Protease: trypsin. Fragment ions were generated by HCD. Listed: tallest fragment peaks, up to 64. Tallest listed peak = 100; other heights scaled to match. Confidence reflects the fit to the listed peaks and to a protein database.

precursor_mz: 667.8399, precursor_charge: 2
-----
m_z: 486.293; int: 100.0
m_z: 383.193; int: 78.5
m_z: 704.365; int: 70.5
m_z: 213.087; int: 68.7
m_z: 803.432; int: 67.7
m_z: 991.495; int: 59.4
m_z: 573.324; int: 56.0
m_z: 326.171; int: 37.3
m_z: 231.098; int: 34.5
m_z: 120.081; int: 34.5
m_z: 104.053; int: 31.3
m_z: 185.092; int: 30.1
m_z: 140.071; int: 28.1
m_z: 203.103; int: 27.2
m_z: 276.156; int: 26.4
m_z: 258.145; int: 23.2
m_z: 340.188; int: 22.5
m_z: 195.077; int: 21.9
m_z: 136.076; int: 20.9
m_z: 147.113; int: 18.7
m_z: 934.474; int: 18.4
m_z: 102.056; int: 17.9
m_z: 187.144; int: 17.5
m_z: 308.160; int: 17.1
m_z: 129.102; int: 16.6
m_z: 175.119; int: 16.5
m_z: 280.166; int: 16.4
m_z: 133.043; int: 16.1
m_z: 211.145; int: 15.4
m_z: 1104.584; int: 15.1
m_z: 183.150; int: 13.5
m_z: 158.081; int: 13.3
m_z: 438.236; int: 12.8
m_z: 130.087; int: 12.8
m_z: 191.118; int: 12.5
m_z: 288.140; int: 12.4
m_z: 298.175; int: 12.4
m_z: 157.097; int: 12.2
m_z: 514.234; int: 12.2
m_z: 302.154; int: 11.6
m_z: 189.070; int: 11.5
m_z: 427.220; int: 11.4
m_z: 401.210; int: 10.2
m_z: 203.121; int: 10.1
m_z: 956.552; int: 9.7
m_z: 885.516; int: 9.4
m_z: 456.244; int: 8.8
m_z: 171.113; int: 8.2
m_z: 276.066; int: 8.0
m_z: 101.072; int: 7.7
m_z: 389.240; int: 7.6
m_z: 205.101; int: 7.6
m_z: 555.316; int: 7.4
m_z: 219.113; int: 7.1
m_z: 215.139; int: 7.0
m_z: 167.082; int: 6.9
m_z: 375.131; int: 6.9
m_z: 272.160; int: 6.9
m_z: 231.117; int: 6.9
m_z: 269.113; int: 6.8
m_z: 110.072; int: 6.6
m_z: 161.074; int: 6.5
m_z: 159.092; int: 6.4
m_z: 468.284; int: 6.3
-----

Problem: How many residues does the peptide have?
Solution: It has 12 residues.

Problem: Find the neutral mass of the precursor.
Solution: 1333.665 Da, found by subtracting 1.00728 from the m/z and multiplying the difference by 2.

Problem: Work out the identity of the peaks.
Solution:
mz,ion
147.113,y1 +K
276.156,y2 +E
389.240,y3 +L
486.293,y4 +P
573.324,y5 +S
704.365,y6 +M
803.432,y7 +V
934.474,y8 +M
991.495,y9 +G
1104.584,y10 +L
231.098,b2 +ET
129.102,y1-H2O
130.087,y1-NH3
258.145,y2-H2O
468.284,y4-H2O
555.316,y5-H2O
213.087,b2-H2O
326.171,b3-H2O
383.193,b4-H2O
514.234,b5-H2O
102.056,a1
203.103,a2
157.097,int. SP-CO
161.074,int. GM-CO
167.082,int. SP-H2O
171.113,int. LG
183.150,int. PL-CO
185.092,int. SP
187.144,int. TL-CO
189.070,int. GM
203.121,int. MV-CO
211.145,int. PL
215.139,int. TL
231.117,int. MV
272.160,int. TLG
280.166,int. SPL-H2O
288.140,int. GMV
298.175,int. SPL
302.154,int. LGM
340.188,int. PLE
427.220,int. SPLE
104.053,imm. M

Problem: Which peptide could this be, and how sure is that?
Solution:
- ETLGMVMSPLEK, probability 99%

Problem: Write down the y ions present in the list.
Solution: y1, y2, y3, y4, y5, y6, y7, y8, y9 and y10.